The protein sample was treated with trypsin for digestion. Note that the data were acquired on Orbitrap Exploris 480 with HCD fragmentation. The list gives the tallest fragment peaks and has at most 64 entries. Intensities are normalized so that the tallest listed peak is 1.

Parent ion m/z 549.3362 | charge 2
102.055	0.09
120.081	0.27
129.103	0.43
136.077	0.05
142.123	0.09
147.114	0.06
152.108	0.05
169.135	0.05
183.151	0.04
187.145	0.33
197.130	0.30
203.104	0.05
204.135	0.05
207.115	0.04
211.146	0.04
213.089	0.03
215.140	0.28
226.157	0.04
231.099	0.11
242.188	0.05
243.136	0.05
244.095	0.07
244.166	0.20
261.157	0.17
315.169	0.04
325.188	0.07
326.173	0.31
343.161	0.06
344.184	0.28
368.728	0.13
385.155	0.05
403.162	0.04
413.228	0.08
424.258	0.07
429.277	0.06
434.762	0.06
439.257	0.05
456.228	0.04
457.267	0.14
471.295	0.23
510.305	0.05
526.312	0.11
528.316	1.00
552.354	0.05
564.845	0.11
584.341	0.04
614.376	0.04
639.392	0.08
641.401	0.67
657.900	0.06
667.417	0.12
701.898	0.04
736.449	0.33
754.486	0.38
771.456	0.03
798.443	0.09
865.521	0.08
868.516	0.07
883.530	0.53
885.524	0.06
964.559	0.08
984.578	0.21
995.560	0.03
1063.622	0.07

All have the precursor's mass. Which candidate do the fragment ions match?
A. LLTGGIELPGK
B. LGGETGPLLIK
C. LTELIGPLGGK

The answer is C. How many b and y ions does each candidate match? 3 for A, 2 for B and 12 for C.

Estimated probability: 0.99
Fragment annotation:
m/z 147.11: y1
m/z 204.14: y2
m/z 261.16: y3
m/z 471.30: y5
m/z 528.32: y6
m/z 641.40: y7
m/z 754.49: y8
m/z 883.53: y9
m/z 984.58: y10
m/z 215.14: b2
m/z 344.18: b3
m/z 457.27: b4
m/z 129.10: y1-H2O
m/z 865.52: y9-H2O
m/z 197.13: b2-H2O
m/z 326.17: b3-H2O
m/z 439.26: b4-H2O
m/z 187.15: a2
m/z 183.15: internal PL-CO
m/z 203.10: internal TE-CO
m/z 211.15: internal PL
m/z 213.09: internal TE-H2O
m/z 231.10: internal TE
m/z 243.14: internal EL
m/z 325.19: internal GPLG
m/z 102.06: E immonium
Apparently also in the isolation window: LKDAGVVDLPLLHTR (3+, m/z 549.66): b2 242.19, y3 413.23, y4 526.31, b6 584.34, y6 736.45, b8 798.44, y8 964.56